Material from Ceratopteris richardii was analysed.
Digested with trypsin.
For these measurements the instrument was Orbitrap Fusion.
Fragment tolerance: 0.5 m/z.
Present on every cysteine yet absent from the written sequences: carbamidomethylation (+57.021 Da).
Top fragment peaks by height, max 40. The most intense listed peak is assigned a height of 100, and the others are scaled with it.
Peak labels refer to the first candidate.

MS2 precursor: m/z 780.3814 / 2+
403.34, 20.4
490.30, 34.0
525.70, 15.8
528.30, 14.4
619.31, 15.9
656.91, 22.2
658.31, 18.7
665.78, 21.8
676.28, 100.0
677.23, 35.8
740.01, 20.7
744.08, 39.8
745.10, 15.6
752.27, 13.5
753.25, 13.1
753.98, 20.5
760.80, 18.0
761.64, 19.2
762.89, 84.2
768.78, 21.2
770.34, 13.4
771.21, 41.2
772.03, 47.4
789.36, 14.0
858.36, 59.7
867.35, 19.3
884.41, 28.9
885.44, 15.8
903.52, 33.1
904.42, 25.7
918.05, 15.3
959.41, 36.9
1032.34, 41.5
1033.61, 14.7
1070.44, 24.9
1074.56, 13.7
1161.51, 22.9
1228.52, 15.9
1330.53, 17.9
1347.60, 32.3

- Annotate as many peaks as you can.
  m/z 403.34: y(3)
m/z 490.30: y(4)
m/z 619.31: y(5)
m/z 676.28: y(6)
m/z 789.36: y(7)
m/z 903.52: y(8)
m/z 1032.34: y(9)
m/z 1161.51: y(10)
m/z 1347.60: y(12)
m/z 528.30: b(5)
m/z 884.41: b(8)
m/z 1070.44: b(10)
m/z 658.31: y(6)-H2O
m/z 1330.53: y(12)-NH3
m/z 867.35: b(8)-NH3
m/z 677.23: y(6) iso1
m/z 885.44: b(8) iso1

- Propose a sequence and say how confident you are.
  IVDAEENLGESEVR
Conf.: very high

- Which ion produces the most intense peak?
  Ion: y(6). m/z: 676.28. Corresponds to the last 6 residues (GESEVR), charge 1+.

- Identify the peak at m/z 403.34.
  The peak at m/z 403.34 belongs to y(3), i.e. the last 3 residues (EVR), charge 1+.

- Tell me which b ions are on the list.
  b5, b8 and b10.